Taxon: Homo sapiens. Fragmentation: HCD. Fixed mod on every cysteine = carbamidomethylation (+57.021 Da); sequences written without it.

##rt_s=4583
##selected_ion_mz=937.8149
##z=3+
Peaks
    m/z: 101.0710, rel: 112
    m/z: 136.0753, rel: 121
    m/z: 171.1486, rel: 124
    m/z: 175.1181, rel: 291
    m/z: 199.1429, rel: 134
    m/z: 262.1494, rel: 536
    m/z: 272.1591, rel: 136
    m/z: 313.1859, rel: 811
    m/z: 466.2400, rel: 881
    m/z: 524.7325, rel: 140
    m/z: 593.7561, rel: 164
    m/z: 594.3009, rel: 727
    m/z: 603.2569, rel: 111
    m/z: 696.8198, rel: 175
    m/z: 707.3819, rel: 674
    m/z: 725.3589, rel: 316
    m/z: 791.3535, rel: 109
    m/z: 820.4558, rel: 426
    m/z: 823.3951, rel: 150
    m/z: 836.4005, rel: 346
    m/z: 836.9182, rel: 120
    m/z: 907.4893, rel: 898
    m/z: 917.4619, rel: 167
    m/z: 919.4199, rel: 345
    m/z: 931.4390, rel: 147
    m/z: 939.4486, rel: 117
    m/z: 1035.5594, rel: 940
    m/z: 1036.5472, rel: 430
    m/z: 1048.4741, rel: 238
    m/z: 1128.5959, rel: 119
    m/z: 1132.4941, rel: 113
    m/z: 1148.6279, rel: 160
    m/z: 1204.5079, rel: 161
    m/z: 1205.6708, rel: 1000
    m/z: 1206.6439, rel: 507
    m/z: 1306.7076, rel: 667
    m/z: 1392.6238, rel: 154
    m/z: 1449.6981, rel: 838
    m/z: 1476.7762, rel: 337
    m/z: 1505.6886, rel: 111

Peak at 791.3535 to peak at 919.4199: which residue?
The gap comes to 128.0664. The residue that fits is glutamine (Q), residue mass 128.0586.

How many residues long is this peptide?
Length: 27 residues.

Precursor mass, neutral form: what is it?
2810.423 Da, i.e. (m/z − 1.00728) × 3.

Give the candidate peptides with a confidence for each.
APIHDADAQESSLGLTGLQSLLQGFSR (confidence 99%)

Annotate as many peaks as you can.
1205.67 y11 | 1035.56 y9 | 907.49 y8 | 466.24 y4 | 594.30 y5 | 707.38 y6 | 1306.71 y12 | 262.15 y2 | 820.46 y7 | 919.42 b9 | 175.12 y1 | 1048.47 b10 | 696.82 b14(2+) | 1204.51 b12-H2O | 1148.63 y10 | 1392.62 b14 | 823.40 b17-H2O(2+) | 524.73 b10(2+) | 272.16 int GLT | 101.07 Q immonium | 603.26 b12-NH3(2+) | 791.35 b8

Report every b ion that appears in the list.
b8, b9, b10 and b14.